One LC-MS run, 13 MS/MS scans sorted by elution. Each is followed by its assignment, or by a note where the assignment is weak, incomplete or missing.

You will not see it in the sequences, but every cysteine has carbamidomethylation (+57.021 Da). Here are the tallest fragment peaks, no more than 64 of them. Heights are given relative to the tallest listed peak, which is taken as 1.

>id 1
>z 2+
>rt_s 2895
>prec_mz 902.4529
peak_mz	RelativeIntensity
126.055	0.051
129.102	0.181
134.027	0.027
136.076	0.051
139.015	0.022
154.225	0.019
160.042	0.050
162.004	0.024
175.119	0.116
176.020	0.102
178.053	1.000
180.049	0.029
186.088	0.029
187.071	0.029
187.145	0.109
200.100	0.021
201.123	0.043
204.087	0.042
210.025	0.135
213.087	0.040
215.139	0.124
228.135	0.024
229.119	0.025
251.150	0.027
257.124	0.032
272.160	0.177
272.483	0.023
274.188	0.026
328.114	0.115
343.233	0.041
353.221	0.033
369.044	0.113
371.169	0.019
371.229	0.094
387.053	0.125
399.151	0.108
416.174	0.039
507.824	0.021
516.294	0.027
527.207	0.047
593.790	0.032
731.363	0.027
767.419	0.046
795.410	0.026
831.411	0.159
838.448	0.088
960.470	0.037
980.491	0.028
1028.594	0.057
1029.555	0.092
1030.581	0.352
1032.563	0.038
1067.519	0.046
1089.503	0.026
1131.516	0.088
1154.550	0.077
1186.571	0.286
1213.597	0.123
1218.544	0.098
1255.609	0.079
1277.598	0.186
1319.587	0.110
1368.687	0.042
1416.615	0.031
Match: TIGVLTSGGDAPGM[+15.9949]NAAVR picked at isotope +1 - 75%; or TIGVLTSGGDAPAMNAATR picked at isotope +1 - 10%
Explained peaks for the first candidate: y1 at 175.119, a2 at 187.145, b2 at 215.139, int NAA at 257.124, b3 at 272.160, y2 at 274.188, a4 at 343.233, b4-H2O at 353.221, b4 at 371.229, y8-CH4SO at 767.419, y8 at 831.411, y9-CH4SO at 838.448, y12-CH4SO at 1067.519, y12 at 1131.516, y13-CH4SO at 1154.550, y13 at 1218.544, b14-H2O at 1255.609, y14 at 1319.587, y15-CH4SO at 1368.687

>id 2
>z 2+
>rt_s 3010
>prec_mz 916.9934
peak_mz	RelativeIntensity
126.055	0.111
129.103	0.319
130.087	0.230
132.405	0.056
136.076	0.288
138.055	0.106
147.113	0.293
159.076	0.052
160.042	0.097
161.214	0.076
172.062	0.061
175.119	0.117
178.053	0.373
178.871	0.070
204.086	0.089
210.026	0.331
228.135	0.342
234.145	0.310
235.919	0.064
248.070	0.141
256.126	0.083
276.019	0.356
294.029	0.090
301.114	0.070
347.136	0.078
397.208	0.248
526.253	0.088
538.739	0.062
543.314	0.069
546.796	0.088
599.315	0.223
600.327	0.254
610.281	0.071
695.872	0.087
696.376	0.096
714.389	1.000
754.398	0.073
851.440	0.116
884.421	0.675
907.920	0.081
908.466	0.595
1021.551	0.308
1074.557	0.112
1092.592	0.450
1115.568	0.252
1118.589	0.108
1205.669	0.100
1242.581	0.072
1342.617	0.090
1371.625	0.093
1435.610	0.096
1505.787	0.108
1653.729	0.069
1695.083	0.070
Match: LNVN[+0.9840]GGAIALGHPVGASGAR picked at isotope +1 - 90%
Explained peaks: y1 at 175.119, b2 at 228.135, int N[+0.9840]GGA at 301.114, y12^2 at 546.796, y7-H2O at 599.315, b7-NH3 at 610.281, y16^2 at 695.872, y8-H2O at 696.376, y8 at 714.389, y9 at 851.440, y10 at 908.466, y11 at 1021.551, y12 at 1092.592, b12 at 1118.589, y13 at 1205.669, y17 at 1505.787

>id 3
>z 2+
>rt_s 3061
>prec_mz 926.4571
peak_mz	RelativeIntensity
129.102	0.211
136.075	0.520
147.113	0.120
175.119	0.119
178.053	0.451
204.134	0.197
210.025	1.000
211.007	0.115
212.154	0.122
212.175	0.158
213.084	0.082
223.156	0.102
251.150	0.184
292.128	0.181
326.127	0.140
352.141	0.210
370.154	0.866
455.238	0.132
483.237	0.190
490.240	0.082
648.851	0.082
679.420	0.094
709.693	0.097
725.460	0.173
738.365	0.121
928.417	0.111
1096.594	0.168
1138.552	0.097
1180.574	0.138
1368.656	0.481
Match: MTHISTGGGASLEYLEGK picked at isotope +1 - 90%
Explained peaks: y1-H2O at 129.102, imm. Y at 136.075, y1 at 147.113, y2 at 204.134, int HI-CO at 223.156, int HI at 251.150, b3-H2O at 352.141, b3 at 370.154, b4 at 483.237, y6 at 738.365, y12 at 1180.574, y14 at 1368.656

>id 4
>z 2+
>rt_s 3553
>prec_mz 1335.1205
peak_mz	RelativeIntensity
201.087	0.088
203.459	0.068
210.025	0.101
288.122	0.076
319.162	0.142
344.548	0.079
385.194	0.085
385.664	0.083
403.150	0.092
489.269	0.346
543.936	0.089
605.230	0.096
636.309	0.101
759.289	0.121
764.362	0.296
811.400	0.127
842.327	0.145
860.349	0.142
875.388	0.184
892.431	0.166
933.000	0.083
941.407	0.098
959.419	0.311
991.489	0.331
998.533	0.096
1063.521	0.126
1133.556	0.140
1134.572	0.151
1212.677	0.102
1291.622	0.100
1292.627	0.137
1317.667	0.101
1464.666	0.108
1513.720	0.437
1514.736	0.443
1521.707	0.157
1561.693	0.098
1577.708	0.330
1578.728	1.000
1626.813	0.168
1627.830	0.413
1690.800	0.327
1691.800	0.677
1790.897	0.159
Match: AMAESDATTVIGGGDSAAAVQQM[+15.9949]GLGDK picked at isotope +2 - 90%
Explained peaks: int AES at 288.122, y3 at 319.162, y5 at 489.269, b6 at 605.230, y6 at 636.309, b8-H2O at 759.289, y7 at 764.362, b9-H2O at 860.349, y8-NH3 at 875.388, y8 at 892.431, b10-H2O at 959.419, y9 at 991.489, y10-CH4SO at 998.533, y11 at 1133.556, y13 at 1291.622, y13 iso1 at 1292.627, y17-CH4SO at 1513.720, y17 at 1577.708, y18-CH4SO at 1626.813, y18-CH4SO iso1 at 1627.830, y18 at 1690.800, y18 iso1 at 1691.800

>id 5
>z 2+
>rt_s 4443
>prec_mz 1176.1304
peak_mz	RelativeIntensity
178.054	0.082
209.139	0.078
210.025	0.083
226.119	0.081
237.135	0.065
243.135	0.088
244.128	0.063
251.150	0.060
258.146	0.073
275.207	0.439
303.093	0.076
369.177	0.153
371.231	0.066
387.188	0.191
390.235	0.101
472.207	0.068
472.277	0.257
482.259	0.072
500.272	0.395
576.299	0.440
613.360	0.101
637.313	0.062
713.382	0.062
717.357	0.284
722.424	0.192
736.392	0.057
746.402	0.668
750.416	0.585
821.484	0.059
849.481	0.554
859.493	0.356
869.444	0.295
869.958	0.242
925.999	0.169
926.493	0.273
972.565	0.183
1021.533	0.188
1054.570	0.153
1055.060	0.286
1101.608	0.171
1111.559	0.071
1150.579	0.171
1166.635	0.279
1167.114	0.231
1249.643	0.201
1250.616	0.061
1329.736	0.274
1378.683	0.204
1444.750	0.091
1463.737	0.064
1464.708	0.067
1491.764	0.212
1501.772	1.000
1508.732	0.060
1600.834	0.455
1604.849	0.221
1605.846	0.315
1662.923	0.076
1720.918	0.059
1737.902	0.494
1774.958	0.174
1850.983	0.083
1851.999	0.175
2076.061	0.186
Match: IESGIIHVGDEVEILGLGEDKK picked at isotope +1 - 99%
Explained peaks: int HV-CO at 209.139, int HV at 237.135, b2 at 243.135, int DK at 244.128, int IH at 251.150, int SGI at 258.146, y2 at 275.207, b4-H2O at 369.177, int SGII at 371.231, b4 at 387.188, y3 at 390.235, a5 at 472.277, b5-H2O at 482.259, b5 at 500.272, y5 at 576.299, b6 at 613.360, a7 at 722.424, y7 at 746.402, b7 at 750.416, a8 at 821.484, b8 at 849.481, y8 at 859.493, y16^2 at 869.444, y17^2 at 925.999, y17^2 iso1 at 926.493, y9 at 972.565, b10 at 1021.533, y20^2 at 1054.570, y10 at 1101.608, b11 at 1150.579, prec-H2O^2 at 1166.635, prec-NH3^2 at 1167.114, b12 at 1249.643, y12 at 1329.736, b13 at 1378.683, y13 at 1444.750, b14 at 1491.764, y14 at 1501.772, y15 at 1600.834, b15 at 1604.849, b15 iso1 at 1605.846, y16 at 1737.902, b17 at 1774.958, y17 at 1850.983, y17 iso1 at 1851.999, b20 at 2076.061

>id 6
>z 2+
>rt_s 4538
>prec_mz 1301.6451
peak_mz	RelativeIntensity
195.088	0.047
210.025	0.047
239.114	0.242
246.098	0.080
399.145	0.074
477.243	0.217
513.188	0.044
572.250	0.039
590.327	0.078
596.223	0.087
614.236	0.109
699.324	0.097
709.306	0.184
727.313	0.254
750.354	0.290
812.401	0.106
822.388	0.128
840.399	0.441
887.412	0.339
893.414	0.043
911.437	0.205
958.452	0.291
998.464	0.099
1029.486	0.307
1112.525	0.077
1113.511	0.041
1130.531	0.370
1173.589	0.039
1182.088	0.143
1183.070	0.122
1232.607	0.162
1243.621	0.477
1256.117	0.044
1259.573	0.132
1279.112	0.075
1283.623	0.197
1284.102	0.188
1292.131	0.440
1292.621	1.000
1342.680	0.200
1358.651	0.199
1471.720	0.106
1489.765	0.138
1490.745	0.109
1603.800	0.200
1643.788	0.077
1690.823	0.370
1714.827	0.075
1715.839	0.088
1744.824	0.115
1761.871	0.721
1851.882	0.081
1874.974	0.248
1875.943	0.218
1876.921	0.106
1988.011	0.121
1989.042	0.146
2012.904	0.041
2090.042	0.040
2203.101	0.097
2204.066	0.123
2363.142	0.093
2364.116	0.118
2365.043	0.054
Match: HTCGGTLIASNFVLTAAHCISNTR picked at isotope +1 - 99%
Explained peaks: b2 at 239.114, b3 at 399.145, y4 at 477.243, b5 at 513.188, y5 at 590.327, b6-H2O at 596.223, b6 at 614.236, a7 at 699.324, b7-H2O at 709.306, b7 at 727.313, y6 at 750.354, a8 at 812.401, b8-H2O at 822.388, b8 at 840.399, y7 at 887.412, b9-H2O at 893.414, b9 at 911.437, y8 at 958.452, b10 at 998.464, y9 at 1029.486, b11 at 1112.525, y10-NH3 at 1113.511, y10 at 1130.531, y22-NH3^2 at 1173.589, y22^2 at 1182.088, y23^2 at 1232.607, y11 at 1243.621, b12 at 1259.573, prec-H2O^2 at 1292.131, prec-NH3^2 at 1292.621, y12 at 1342.680, b13 at 1358.651, b14 at 1471.720, y13 at 1489.765, y14 at 1603.800, y15 at 1690.823, b17 at 1714.827, b17 iso1 at 1715.839, y16-NH3 at 1744.824, y16 at 1761.871, b18 at 1851.882, y17 at 1874.974, y18 at 1988.011, y21 at 2203.101, y22 at 2363.142

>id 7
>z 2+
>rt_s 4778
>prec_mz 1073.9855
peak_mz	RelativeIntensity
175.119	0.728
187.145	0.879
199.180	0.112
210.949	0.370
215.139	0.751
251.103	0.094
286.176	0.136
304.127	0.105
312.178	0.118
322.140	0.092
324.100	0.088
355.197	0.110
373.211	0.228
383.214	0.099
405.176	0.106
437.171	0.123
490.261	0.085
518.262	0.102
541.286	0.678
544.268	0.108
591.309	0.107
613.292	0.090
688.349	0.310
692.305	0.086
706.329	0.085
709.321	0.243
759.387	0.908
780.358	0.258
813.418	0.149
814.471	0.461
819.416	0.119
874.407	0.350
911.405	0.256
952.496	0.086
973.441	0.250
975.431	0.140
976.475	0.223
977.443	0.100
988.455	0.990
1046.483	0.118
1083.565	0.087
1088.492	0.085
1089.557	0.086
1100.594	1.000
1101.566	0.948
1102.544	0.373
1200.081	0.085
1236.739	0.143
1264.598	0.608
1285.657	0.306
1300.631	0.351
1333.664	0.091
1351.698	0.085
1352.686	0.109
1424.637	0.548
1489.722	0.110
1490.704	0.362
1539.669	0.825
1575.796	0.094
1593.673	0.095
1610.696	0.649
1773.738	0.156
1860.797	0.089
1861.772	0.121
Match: TLASYADCYINDAFGTAHR picked at isotope +1 - 99%
Explained peaks: y1 at 175.119, a2 at 187.145, b2 at 215.139, int SY at 251.103, b3 at 286.176, int ASY-H2O at 304.127, y2 at 312.178, int ASY at 322.140, int CY at 324.100, b4-H2O at 355.197, b4 at 373.211, y3 at 383.214, b5-H2O at 518.262, y5 at 541.286, y6 at 688.349, y7 at 759.387, y8 at 874.407, b18-H2O^2 at 977.443, y9 at 988.455, y11 at 1264.598, y12 at 1424.637, y13 at 1539.669, y14-NH3 at 1593.673, y14 at 1610.696, y15 at 1773.738, y16 at 1860.797

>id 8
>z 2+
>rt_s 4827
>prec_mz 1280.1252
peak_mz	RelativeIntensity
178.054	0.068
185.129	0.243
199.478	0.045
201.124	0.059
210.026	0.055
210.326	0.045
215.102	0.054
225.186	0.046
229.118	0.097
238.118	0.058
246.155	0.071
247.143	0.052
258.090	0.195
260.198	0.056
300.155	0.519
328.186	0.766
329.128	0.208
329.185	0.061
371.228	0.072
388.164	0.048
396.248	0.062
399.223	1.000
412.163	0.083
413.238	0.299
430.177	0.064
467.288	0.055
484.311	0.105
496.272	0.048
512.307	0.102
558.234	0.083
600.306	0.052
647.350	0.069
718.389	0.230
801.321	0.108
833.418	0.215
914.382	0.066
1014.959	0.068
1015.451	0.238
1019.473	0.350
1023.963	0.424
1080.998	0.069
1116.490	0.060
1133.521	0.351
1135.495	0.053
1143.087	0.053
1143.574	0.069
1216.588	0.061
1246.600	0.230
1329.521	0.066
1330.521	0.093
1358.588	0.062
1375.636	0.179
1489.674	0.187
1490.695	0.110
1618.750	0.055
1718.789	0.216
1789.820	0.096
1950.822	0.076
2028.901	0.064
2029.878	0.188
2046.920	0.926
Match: VDIALPCATQNELNGEDACNLIK picked at isotope +1 - 99%
Explained peaks: int IA at 185.129, int DI-CO at 201.124, b2 at 215.102, int DI at 229.118, int PC at 258.090, y2 at 260.198, int DIA at 300.155, b3 at 328.186, int PCA at 329.128, a4 at 371.228, int CNL at 388.164, b4 at 399.223, int DIAL at 413.238, int PCAT at 430.177, a5 at 484.311, b5 at 512.307, int PCATQ at 558.234, y5 at 647.350, y6 at 718.389, y7 at 833.418, y18-H2O^2 at 1014.959, y18-NH3^2 at 1015.451, y9 at 1019.473, y18^2 at 1023.963, y10-NH3 at 1116.490, y10 at 1133.521, y11 at 1246.600, y12 at 1375.636, y13 at 1489.674, y15 at 1718.789, y16 at 1789.820, y18-H2O at 2028.901, y18-NH3 at 2029.878, y18 at 2046.920

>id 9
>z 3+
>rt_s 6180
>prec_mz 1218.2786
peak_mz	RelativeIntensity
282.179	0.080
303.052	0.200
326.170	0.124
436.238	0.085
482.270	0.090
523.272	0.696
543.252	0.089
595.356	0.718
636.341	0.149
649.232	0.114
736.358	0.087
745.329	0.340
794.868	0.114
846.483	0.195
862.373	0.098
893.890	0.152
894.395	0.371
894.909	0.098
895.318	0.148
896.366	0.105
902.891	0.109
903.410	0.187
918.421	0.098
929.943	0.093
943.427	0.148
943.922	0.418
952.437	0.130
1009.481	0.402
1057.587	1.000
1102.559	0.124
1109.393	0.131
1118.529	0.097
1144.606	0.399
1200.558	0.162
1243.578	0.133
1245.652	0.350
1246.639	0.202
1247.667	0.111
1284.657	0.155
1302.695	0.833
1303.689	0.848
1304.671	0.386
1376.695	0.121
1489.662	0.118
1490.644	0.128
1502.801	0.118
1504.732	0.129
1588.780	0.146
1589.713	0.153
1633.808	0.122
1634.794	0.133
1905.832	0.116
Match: RPVEIPGSEYDMDVDTVIMSLGTSPNPLISSTTK picked at isotope +3 - 90%
Explained peaks: int PVE at 326.170, y4 at 436.238, b4 at 482.270, y5 at 523.272, b5 at 595.356, b13^2 at 745.329, b14^2 at 794.868, y8 at 846.483, b16-H2O^2 at 893.890, b16-NH3^2 at 894.395, b16^2 at 902.891, b17-H2O^2 at 943.427, b17-NH3^2 at 943.922, b17^2 at 952.437, y10 at 1057.587, y11 at 1144.606, b11 at 1243.578, y12 at 1245.652, y13-H2O at 1284.657, y13 at 1302.695, y13 iso1 at 1303.689, b13 at 1489.662, y15 at 1502.801

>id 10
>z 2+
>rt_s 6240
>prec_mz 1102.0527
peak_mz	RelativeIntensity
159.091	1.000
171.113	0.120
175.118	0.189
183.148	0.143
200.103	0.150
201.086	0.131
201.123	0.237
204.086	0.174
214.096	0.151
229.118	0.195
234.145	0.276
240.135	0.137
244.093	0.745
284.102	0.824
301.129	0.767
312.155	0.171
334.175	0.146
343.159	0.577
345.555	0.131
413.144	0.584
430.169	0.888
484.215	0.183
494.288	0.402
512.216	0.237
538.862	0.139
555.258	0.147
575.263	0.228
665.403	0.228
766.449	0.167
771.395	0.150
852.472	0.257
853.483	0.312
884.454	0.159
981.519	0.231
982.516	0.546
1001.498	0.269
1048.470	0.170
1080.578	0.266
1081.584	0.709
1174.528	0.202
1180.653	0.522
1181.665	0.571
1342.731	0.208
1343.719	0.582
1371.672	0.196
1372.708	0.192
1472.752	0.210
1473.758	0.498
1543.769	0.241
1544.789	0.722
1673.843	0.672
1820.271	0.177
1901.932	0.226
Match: WNEVEAEYVVESTGLFLSK picked at isotope +3 - 90%
Explained peaks: imm. W at 159.091, y2 at 234.145, b2-NH3 at 284.102, b2 at 301.129, int NEV at 343.159, b3-NH3 at 413.144, b3 at 430.169, y4 at 494.288, b4-NH3 at 512.216, y8 at 852.472, y8 iso1 at 853.483, y9 at 981.519, y9 iso1 at 982.516, y10 at 1080.578, y10 iso1 at 1081.584, y12 at 1342.731

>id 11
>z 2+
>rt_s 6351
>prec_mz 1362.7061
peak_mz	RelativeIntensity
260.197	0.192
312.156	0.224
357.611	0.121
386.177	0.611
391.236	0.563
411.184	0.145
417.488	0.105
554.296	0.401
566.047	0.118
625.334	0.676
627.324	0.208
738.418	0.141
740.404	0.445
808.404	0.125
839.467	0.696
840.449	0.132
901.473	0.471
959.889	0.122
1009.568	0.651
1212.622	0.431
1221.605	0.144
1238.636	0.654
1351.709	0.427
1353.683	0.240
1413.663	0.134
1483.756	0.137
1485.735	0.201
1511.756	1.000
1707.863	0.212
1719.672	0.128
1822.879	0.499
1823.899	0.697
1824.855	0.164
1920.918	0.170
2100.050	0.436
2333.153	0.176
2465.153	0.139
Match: RNDIQIVGINDLCPVDYLAYMLK picked at isotope +1 - 99%
Explained peaks: y2 at 260.197, b3 at 386.177, y3 at 391.236, y4 at 554.296, y5 at 625.334, b5 at 627.324, y6 at 738.418, b6 at 740.404, b7 at 839.467, y7 at 901.473, b9 at 1009.568, y10 at 1212.622, b11-NH3 at 1221.605, b11 at 1238.636, b12 at 1351.709, prec-NH3^2 at 1353.683, a13 at 1483.756, y12 at 1485.735, b13 at 1511.756, b15 at 1707.863, b16 at 1822.879, b20 at 2333.153

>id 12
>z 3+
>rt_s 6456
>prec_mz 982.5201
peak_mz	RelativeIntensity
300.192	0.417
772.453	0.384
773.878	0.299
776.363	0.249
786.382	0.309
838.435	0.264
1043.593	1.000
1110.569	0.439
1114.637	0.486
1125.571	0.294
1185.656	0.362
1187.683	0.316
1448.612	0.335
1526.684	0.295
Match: TVVWNGPM[+15.9949]GVFENPTLAAGTLAVAEALAK picked at isotope +2 - 45%; or TVVWN[+0.9840]GPM[+15.9949]GVFENPTLAAGTLAVAEALAK picked at isotope +1 - 10%
Explained peaks for the first candidate: b3 at 300.192, y8 at 772.453, y11 at 1043.593, y12 at 1114.637, b14-H2O at 1526.684

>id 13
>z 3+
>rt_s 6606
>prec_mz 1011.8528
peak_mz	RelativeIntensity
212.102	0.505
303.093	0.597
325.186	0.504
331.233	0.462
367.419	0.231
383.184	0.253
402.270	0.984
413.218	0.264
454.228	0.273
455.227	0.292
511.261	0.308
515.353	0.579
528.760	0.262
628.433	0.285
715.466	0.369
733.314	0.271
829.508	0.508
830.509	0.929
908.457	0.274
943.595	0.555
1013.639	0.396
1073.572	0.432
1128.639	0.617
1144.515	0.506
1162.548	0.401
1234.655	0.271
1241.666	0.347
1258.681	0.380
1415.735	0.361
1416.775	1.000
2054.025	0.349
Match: GLSTAVGDEGGFAPNLEGTEDALNSIIAAIK picked at isotope +3 - 85%
Explained peaks: int PNL at 325.186, y3 at 331.233, y4 at 402.270, int PNLE at 454.228, y5 at 515.353, y6 at 628.433, y7 at 715.466, y8 at 829.508, y8 iso1 at 830.509, y10 at 1013.639, b13-H2O at 1144.515, b13 at 1162.548

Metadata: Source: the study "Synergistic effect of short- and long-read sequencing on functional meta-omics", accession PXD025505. Conditions of this sample: organism: human gut metagenome; material: feces; clinical group: healthy; extract: protein fraction from sequential DNA/RNA/protein extraction, in-gel tryptic digest. Proteolysis was carried out with trypsin. The experiment used Q Exactive HF as its mass spectrometer.